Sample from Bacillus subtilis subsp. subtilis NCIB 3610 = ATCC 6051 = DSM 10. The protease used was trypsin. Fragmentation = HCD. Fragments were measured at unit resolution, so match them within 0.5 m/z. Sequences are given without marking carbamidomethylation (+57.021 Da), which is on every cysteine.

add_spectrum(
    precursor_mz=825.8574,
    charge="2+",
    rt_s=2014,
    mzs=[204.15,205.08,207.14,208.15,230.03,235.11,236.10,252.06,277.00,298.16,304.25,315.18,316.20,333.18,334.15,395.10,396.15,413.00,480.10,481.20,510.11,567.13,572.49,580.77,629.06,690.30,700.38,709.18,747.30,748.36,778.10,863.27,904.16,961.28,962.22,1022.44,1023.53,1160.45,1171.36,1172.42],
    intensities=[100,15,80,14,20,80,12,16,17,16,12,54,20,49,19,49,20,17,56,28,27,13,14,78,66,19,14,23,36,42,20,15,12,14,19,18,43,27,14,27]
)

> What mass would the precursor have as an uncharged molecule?
Neutral mass = 2 × (m/z − 1.00728) = 1649.700 Da.

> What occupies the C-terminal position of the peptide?
K (lysine).

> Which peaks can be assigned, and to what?
204.15 [y2 +GK], 333.18 [y3 +E], 480.10 [y4 +F], 690.30 [y6 +PL], 747.30 [y7 +G], 1022.44 [y9 +CD], 235.11 [b2 +AY], 395.10 [b3 +C], 904.16 [b7], 961.28 [b8 +G], 1171.36 [b10 +PL], 315.18 [y3-H2O], 207.14 [a2], 629.06 [y11^2+ or b5]

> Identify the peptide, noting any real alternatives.
AYCPHCDGPLFEGK, 99%

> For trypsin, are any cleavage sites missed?
No site was missed.

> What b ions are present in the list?
b2, b3, b7, b8 and b10.

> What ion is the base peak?
m/z 204.15 corresponds to y2, i.e. the last 2 residues (GK), charge 1+.

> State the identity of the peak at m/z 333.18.
Ion y3 is the peak at m/z 333.18: the last 3 residues (EGK), charge 1+.